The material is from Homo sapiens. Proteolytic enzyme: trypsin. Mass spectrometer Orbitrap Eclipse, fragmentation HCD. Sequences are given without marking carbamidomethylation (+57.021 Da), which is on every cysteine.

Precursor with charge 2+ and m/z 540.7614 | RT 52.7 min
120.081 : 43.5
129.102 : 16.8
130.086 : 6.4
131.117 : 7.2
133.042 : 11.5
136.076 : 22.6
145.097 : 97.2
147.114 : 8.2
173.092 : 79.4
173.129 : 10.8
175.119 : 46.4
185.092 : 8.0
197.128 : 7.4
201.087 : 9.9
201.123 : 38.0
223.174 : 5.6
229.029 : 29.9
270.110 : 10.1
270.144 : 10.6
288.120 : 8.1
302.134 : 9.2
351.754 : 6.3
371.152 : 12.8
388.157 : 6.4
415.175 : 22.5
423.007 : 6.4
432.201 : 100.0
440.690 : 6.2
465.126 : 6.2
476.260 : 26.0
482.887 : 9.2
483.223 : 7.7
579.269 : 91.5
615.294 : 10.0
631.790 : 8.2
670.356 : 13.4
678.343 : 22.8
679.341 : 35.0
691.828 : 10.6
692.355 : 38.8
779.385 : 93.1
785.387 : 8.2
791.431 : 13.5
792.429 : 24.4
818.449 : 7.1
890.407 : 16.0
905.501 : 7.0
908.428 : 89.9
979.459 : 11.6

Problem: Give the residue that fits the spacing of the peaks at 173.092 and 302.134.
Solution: The two peaks differ by 129.042; this matches glutamate (E), residue mass 129.043.

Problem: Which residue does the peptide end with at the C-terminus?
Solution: It is arginine (R).

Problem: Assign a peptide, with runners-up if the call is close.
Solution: TAESLFPCR - 99%

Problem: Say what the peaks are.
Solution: imm(F) (120.081), imm(C(cam)) (133.042), a2 (145.097), b2 (173.092), internal SL-28 (173.129), y1 (175.119), internal AE (201.087), internal SL (201.123), internal AES-18 (270.110), internal AES (288.120), b3 (302.134), b4-18 (371.152), y3-17 (415.175), y3 (432.201), y4 (579.269), y5 (692.355), y6 (779.385), y7 (908.428), y8 (979.459)